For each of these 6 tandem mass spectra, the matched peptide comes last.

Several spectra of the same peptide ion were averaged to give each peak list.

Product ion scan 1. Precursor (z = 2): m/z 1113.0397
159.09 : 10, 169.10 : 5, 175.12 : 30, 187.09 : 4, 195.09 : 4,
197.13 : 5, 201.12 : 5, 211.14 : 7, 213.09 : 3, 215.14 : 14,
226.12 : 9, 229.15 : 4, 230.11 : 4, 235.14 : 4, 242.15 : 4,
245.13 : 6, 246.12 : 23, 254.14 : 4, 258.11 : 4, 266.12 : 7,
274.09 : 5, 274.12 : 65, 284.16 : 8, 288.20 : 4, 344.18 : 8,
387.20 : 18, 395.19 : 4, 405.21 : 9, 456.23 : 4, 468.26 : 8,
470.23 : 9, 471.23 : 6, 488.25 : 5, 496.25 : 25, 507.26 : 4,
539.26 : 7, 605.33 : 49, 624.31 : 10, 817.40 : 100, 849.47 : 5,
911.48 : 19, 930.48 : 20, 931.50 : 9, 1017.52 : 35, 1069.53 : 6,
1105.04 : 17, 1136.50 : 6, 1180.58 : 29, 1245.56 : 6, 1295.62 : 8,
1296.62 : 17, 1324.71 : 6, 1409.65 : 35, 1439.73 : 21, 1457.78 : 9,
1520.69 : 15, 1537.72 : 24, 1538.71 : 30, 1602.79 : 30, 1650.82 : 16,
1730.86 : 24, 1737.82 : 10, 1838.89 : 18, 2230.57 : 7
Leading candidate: SWLTSLQNDYSLPDSLTER (confidence 99%)
Mods: none
Molecular formula: C97H149N25O35
Taxon: Escherichia coli
Order not shown by the fragments: S11-L12, P13-D14, S15-L16, T17-E18
Annotation:
159.09 : 10 (immonium W), 169.10 : 5 (?), 175.12 : 30 (y(1)), 187.09 : 4 (?), 195.09 : 4 (?),
197.13 : 5 (LT-H2O internal), 201.12 : 5 (SL internal), 211.14 : 7 (LP internal), 213.09 : 3 (PD internal), 215.14 : 14 (LT internal),
226.12 : 9 (?), 229.15 : 4 (?), 230.11 : 4 (?), 235.14 : 4 (?), 242.15 : 4 (LQ internal),
245.13 : 6 (?), 246.12 : 23 (a(2)), 254.14 : 4 (?), 258.11 : 4 (?), 266.12 : 7 (?),
274.09 : 5 (?), 274.12 : 65 (b(2)), 284.16 : 8 (?), 288.20 : 4 (?), 344.18 : 8 (LTE internal),
387.20 : 18 (b(3)), 395.19 : 4 (?), 405.21 : 9 (y(3)), 456.23 : 4 (?), 468.26 : 8 (?),
470.23 : 9 (b(4)-H2O), 471.23 : 6 (?), 488.25 : 5 (b(4)), 496.25 : 25 (?), 507.26 : 4 (?),
539.26 : 7 (?), 605.33 : 49 (y(5)), 624.31 : 10 (?), 817.40 : 100 (y(7)), 849.47 : 5 (?),
911.48 : 19 (?), 930.48 : 20 (b(8)), 931.50 : 9 (b(8) M+1), 1017.52 : 35 (y(9)), 1069.53 : 6 (y(18)^2),
1105.04 : 17 (?), 1136.50 : 6 (?), 1180.58 : 29 (y(10)), 1245.56 : 6 (?), 1295.62 : 8 (?),
1296.62 : 17 (?), 1324.71 : 6 (?), 1409.65 : 35 (y(12)), 1439.73 : 21 (?), 1457.78 : 9 (?),
1520.69 : 15 (y(13)-NH3), 1537.72 : 24 (y(13)), 1538.71 : 30 (y(13) M+1), 1602.79 : 30 (?), 1650.82 : 16 (y(14)),
1730.86 : 24 (?), 1737.82 : 10 (y(15)), 1838.89 : 18 (y(16)), 2230.57 : 7 (?)

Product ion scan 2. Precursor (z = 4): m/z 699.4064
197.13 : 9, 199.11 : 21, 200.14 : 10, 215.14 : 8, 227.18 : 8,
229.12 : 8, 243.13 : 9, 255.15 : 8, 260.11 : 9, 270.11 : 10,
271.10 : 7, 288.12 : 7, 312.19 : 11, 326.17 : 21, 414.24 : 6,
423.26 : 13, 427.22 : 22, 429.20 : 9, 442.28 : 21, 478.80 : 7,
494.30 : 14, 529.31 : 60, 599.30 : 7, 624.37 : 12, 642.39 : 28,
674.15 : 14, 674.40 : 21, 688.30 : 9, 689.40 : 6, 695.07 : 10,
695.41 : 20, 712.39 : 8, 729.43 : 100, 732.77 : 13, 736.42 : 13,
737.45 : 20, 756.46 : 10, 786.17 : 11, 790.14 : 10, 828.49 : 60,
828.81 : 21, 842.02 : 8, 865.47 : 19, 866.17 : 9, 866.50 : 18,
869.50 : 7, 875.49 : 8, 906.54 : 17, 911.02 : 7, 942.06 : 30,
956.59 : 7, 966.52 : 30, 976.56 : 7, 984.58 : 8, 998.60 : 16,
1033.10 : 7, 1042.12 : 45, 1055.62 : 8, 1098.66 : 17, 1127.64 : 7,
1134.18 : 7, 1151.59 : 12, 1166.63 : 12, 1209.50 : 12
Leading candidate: TPLDTALSLAETIRVSVAKVSISGLPR (confidence 99%)
Mods: none
Molecular formula: C123H216N34O39
Taxon: Escherichia coli
Order not shown by the fragments: T12-A18, G24-R27
Annotation:
197.13 : 9 (TI-H2O internal), 199.11 : 21 (b(2)), 200.14 : 10 (AK internal), 215.14 : 8 (TI internal), 227.18 : 8 (?),
229.12 : 8 (LD internal), 243.13 : 9 (?), 255.15 : 8 (y(2)-NH3), 260.11 : 9 (?), 270.11 : 10 (DTA-H2O internal),
271.10 : 7 (?), 288.12 : 7 (DTA internal), 312.19 : 11 (b(3)), 326.17 : 21 (PLD internal), 414.24 : 6 (?),
423.26 : 13 (?), 427.22 : 22 (b(4)), 429.20 : 9 (?), 442.28 : 21 (y(4)), 478.80 : 7 (y(9)^2),
494.30 : 14 (?), 529.31 : 60 (y(5)), 599.30 : 7 (b(6)), 624.37 : 12 (?), 642.39 : 28 (y(6)),
674.15 : 14 (y(26)^4), 674.40 : 21 (y(26)^4 M+1), 688.30 : 9 (?), 689.40 : 6 (b(20)^3), 695.07 : 10 (?),
695.41 : 20 (?), 712.39 : 8 (b(7)), 729.43 : 100 (y(7)), 732.77 : 13 (y(21)^3), 736.42 : 13 (?),
737.45 : 20 (?), 756.46 : 10 (y(22)^3), 786.17 : 11 (?), 790.14 : 10 (y(23)^3), 828.49 : 60 (y(8)),
828.81 : 21 (?), 842.02 : 8 (y(16)^2), 865.47 : 19 (?), 866.17 : 9 (y(25)^3), 866.50 : 18 (y(25)^3 M+1),
869.50 : 7 (?), 875.49 : 8 (b(17)-H2O^2), 906.54 : 17 (y(17)^2), 911.02 : 7 (?), 942.06 : 30 (y(18)^2),
956.59 : 7 (y(9)), 966.52 : 30 (?), 976.56 : 7 (?), 984.58 : 8 (?), 998.60 : 16 (y(19)^2),
1033.10 : 7 (y(20)-H2O^2), 1042.12 : 45 (y(20)^2), 1055.62 : 8 (?), 1098.66 : 17 (y(21)^2), 1127.64 : 7 (?),
1134.18 : 7 (y(22)^2), 1151.59 : 12 (?), 1166.63 : 12 (?), 1209.50 : 12 (?)

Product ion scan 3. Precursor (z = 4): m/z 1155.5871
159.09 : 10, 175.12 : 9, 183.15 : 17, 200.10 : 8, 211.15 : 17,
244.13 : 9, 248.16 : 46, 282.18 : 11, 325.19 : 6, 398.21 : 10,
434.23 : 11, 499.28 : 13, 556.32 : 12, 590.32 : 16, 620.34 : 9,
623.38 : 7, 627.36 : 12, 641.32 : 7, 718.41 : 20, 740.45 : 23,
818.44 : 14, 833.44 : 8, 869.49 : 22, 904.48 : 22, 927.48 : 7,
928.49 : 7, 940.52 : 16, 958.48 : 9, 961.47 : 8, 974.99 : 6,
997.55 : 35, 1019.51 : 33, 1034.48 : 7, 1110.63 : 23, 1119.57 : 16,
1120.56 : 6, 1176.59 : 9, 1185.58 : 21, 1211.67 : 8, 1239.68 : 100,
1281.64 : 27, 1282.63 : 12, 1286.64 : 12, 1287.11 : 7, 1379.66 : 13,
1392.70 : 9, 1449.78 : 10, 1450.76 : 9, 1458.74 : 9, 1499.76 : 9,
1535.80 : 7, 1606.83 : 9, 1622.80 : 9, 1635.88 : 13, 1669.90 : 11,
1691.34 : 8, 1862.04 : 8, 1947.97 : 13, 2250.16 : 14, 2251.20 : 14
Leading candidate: TRGQIAIEAGLEPLADLLWSDPSHTPEVAAAQYVDADKGVADTK (confidence 99%)
Mods: none
Molecular formula: C203H320N54O69
Order not shown by the fragments: T1-I5, P13-D16, S20-D21, P22-T25, P26-V28, A29-Q32, Y33-V34, G39-V40, A41-D42, T43-K44
Annotation:
159.09 : 10 (immonium W), 175.12 : 9 (?), 183.15 : 17 (PL-CO internal), 200.10 : 8 (AQ internal), 211.15 : 17 (PL internal),
244.13 : 9 (DK internal), 248.16 : 46 (y(2)), 282.18 : 11 (PLA internal), 325.19 : 6 (?), 398.21 : 10 (?),
434.23 : 11 (y(4)), 499.28 : 13 (b(10)^2), 556.32 : 12 (b(5)), 590.32 : 16 (y(6)), 620.34 : 9 (b(12)^2),
623.38 : 7 (PLADLL internal), 627.36 : 12 (b(6)), 641.32 : 7 (y(12)^2), 718.41 : 20 (y(7)), 740.45 : 23 (b(7)),
818.44 : 14 (b(16)^2), 833.44 : 8 (y(8)), 869.49 : 22 (b(8)), 904.48 : 22 (y(9)), 927.48 : 7 (?),
928.49 : 7 (?), 940.52 : 16 (b(9)), 958.48 : 9 (?), 961.47 : 8 (?), 974.99 : 6 (?),
997.55 : 35 (b(10)), 1019.51 : 33 (y(10)), 1034.48 : 7 (?), 1110.63 : 23 (b(11)), 1119.57 : 16 (?),
1120.56 : 6 (?), 1176.59 : 9 (y(23)-H2O^2), 1185.58 : 21 (y(23)^2), 1211.67 : 8 (a(12)), 1239.68 : 100 (b(12)),
1281.64 : 27 (y(12)), 1282.63 : 12 (y(12) M+1), 1286.64 : 12 (y(25)^2), 1287.11 : 7 (?), 1379.66 : 13 (y(26)^2),
1392.70 : 9 (y(13)-NH3), 1449.78 : 10 (?), 1450.76 : 9 (?), 1458.74 : 9 (?), 1499.76 : 9 (?),
1535.80 : 7 (?), 1606.83 : 9 (?), 1622.80 : 9 (y(16)), 1635.88 : 13 (b(16)), 1669.90 : 11 (?),
1691.34 : 8 (?), 1862.04 : 8 (b(18)), 1947.97 : 13 (y(19)), 2250.16 : 14 (b(21)), 2251.20 : 14 (b(21) M+1)

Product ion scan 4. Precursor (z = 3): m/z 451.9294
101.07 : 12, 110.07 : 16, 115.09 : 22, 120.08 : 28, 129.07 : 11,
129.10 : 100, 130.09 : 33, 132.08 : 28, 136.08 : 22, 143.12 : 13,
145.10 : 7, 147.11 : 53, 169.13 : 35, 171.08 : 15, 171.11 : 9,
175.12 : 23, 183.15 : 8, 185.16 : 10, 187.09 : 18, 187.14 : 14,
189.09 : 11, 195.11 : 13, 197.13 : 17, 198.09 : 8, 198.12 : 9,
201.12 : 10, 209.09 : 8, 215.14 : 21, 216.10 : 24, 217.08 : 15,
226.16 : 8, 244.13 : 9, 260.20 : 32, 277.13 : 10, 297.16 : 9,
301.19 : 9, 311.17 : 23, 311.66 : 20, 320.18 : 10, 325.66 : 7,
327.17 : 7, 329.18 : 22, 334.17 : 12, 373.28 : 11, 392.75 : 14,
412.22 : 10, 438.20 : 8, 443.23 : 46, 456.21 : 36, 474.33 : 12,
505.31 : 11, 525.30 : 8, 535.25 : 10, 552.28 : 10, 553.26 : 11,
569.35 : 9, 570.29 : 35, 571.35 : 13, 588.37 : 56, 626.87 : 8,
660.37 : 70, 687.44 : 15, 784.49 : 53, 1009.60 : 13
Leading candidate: TDKPQPVNTLLK (confidence 99%)
Mods: none
Molecular formula: C60H104N16O19
Order not shown by the fragments: P4-Q5
Annotation:
101.07 : 12 (immonium Q), 110.07 : 16 (?), 115.09 : 22 (?), 120.08 : 28 (?), 129.07 : 11 (?),
129.10 : 100 (y(1)-H2O), 130.09 : 33 (y(1)-NH3), 132.08 : 28 (?), 136.08 : 22 (?), 143.12 : 13 (?),
145.10 : 7 (?), 147.11 : 53 (y(1)), 169.13 : 35 (?), 171.08 : 15 (?), 171.11 : 9 (?),
175.12 : 23 (?), 183.15 : 8 (?), 185.16 : 10 (?), 187.09 : 18 (?), 187.14 : 14 (y(3)^2),
189.09 : 11 (a(2)), 195.11 : 13 (?), 197.13 : 17 (?), 198.09 : 8 (?), 198.12 : 9 (?),
201.12 : 10 (?), 209.09 : 8 (?), 215.14 : 21 (?), 216.10 : 24 (?), 217.08 : 15 (b(2)),
226.16 : 8 (?), 244.13 : 9 (?), 260.20 : 32 (y(2)), 277.13 : 10 (b(5)-NH3^2), 297.16 : 9 (?),
301.19 : 9 (?), 311.17 : 23 (PVN internal), 311.66 : 20 (?), 320.18 : 10 (?), 325.66 : 7 (b(6)-NH3^2),
327.17 : 7 (b(3)-H2O), 329.18 : 22 (NTL internal), 334.17 : 12 (b(6)^2), 373.28 : 11 (y(3)), 392.75 : 14 (y(7)^2),
412.22 : 10 (PVNT internal), 438.20 : 8 (?), 443.23 : 46 (?), 456.21 : 36 (?), 474.33 : 12 (y(4)),
505.31 : 11 (y(9)^2), 525.30 : 8 (PVNTL internal), 535.25 : 10 (?), 552.28 : 10 (b(5)-H2O), 553.26 : 11 (b(5)-NH3),
569.35 : 9 (y(10)^2), 570.29 : 35 (b(5)), 571.35 : 13 (y(5)-NH3), 588.37 : 56 (y(5)), 626.87 : 8 (y(11)^2),
660.37 : 70 (?), 687.44 : 15 (y(6)), 784.49 : 53 (y(7)), 1009.60 : 13 (y(9))

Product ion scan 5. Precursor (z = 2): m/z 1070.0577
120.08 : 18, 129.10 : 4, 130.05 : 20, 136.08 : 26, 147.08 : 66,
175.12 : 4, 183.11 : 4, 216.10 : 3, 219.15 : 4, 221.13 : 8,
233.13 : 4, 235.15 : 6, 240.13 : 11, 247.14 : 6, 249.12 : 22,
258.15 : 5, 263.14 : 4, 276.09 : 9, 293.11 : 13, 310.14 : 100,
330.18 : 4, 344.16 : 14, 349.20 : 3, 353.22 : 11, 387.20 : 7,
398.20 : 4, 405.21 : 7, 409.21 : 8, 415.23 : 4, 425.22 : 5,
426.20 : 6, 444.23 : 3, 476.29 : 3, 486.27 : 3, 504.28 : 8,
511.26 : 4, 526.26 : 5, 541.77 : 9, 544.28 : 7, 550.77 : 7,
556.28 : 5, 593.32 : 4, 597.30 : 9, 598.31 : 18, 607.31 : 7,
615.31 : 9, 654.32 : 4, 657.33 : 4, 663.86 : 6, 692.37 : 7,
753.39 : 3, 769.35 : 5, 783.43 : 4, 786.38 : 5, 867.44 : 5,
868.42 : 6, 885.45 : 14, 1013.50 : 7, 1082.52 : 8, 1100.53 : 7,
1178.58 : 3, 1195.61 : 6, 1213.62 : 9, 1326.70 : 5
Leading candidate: TGGQVTAGNVQSIIGVTFVYQ (confidence 99%)
Mods: none
Molecular formula: C95H151N25O31
Taxon: Escherichia coli
Order not shown by the fragments: T1-G3, V5-T6, G8-N9, G15-V16
Annotation:
120.08 : 18 (immonium F), 129.10 : 4 (?), 130.05 : 20 (y(1)-NH3), 136.08 : 26 (immonium Y), 147.08 : 66 (y(1)),
175.12 : 4 (?), 183.11 : 4 (?), 216.10 : 3 (b(3)), 219.15 : 4 (FV-CO internal), 221.13 : 8 (TF-CO internal),
233.13 : 4 (?), 235.15 : 6 (VY-CO internal), 240.13 : 11 (GVT-H2O internal), 247.14 : 6 (FV internal), 249.12 : 22 (TF internal),
258.15 : 5 (GVT internal), 263.14 : 4 (VY internal), 276.09 : 9 (?), 293.11 : 13 (y(2)-NH3), 310.14 : 100 (y(2)),
330.18 : 4 (?), 344.16 : 14 (b(4)), 349.20 : 3 (?), 353.22 : 11 (?), 387.20 : 7 (?),
398.20 : 4 (?), 405.21 : 7 (GVTF internal), 409.21 : 8 (y(3)), 415.23 : 4 (?), 425.22 : 5 (b(5)-H2O),
426.20 : 6 (b(5)-NH3), 444.23 : 3 (?), 476.29 : 3 (?), 486.27 : 3 (?), 504.28 : 8 (?),
511.26 : 4 (TFVY internal), 526.26 : 5 (b(6)-H2O), 541.77 : 9 (?), 544.28 : 7 (b(6)), 550.77 : 7 (?),
556.28 : 5 (y(4)), 593.32 : 4 (?), 597.30 : 9 (b(7)-H2O), 598.31 : 18 (?), 607.31 : 7 (?),
615.31 : 9 (b(7)), 654.32 : 4 (b(8)-H2O), 657.33 : 4 (y(5)), 663.86 : 6 (?), 692.37 : 7 (?),
753.39 : 3 (?), 769.35 : 5 (b(9)-NH3), 783.43 : 4 (?), 786.38 : 5 (b(9)), 867.44 : 5 (b(10)-H2O),
868.42 : 6 (b(10)-NH3), 885.45 : 14 (b(10)), 1013.50 : 7 (b(11)), 1082.52 : 8 (b(12)-H2O), 1100.53 : 7 (b(12)),
1178.58 : 3 (?), 1195.61 : 6 (b(13)-H2O), 1213.62 : 9 (b(13)), 1326.70 : 5 (b(14))

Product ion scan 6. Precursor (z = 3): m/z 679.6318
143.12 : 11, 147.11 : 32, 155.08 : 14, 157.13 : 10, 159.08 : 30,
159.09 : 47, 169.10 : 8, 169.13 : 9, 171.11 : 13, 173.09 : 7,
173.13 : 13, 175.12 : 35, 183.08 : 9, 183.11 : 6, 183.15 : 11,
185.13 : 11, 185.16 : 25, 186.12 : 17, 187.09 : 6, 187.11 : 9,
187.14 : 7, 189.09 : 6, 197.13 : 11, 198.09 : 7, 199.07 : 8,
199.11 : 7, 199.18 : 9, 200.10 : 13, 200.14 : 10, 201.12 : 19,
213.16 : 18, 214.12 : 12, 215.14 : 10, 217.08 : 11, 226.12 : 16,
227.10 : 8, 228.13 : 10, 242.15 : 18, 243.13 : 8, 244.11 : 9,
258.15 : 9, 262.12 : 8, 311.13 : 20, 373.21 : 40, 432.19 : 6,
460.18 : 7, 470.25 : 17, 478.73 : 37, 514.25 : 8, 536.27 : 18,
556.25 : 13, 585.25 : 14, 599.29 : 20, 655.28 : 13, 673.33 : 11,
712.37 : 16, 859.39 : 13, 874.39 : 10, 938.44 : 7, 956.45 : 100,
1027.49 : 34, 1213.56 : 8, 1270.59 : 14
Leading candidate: TGMGGFSEGWAPGEHYPEK (confidence 99%)
Mods: none
Molecular formula: C91H125N23O29S
Taxon: Escherichia coli
Order not shown by the fragments: T1-G2, G4-E8, G13-E14, P17-E18
Annotation:
143.12 : 11 (?), 147.11 : 32 (y(1)), 155.08 : 14 (PG internal), 157.13 : 10 (?), 159.08 : 30 (b(2)),
159.09 : 47 (immonium W), 169.10 : 8 (AP internal), 169.13 : 9 (?), 171.11 : 13 (?), 173.09 : 7 (?),
173.13 : 13 (?), 175.12 : 35 (?), 183.08 : 9 (?), 183.11 : 6 (?), 183.15 : 11 (?),
185.13 : 11 (?), 185.16 : 25 (?), 186.12 : 17 (?), 187.09 : 6 (?), 187.11 : 9 (y(3)^2),
187.14 : 7 (?), 189.09 : 6 (SE-CO internal), 197.13 : 11 (?), 198.09 : 7 (?), 199.07 : 8 (SE-H2O internal),
199.11 : 7 (PE-CO internal), 199.18 : 9 (?), 200.10 : 13 (?), 200.14 : 10 (?), 201.12 : 19 (?),
213.16 : 18 (?), 214.12 : 12 (?), 215.14 : 10 (?), 217.08 : 11 (SE internal), 226.12 : 16 (APG internal),
227.10 : 8 (PE internal), 228.13 : 10 (?), 242.15 : 18 (?), 243.13 : 8 (?), 244.11 : 9 (GW internal),
258.15 : 9 (y(2)-H2O), 262.12 : 8 (a(3)), 311.13 : 20 (?), 373.21 : 40 (y(3)), 432.19 : 6 (?),
460.18 : 7 (SEGW internal), 470.25 : 17 (?), 478.73 : 37 (y(8)^2), 514.25 : 8 (y(9)^2), 536.27 : 18 (y(4)),
556.25 : 13 (?), 585.25 : 14 (?), 599.29 : 20 (?), 655.28 : 13 (?), 673.33 : 11 (y(5)),
712.37 : 16 (?), 859.39 : 13 (y(7)), 874.39 : 10 (y(16)^2), 938.44 : 7 (y(8)-H2O), 956.45 : 100 (y(8)),
1027.49 : 34 (y(9)), 1213.56 : 8 (y(10)), 1270.59 : 14 (y(11))

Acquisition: Biological source: Escherichia coli. For these spectra the fragmentation method was HCD.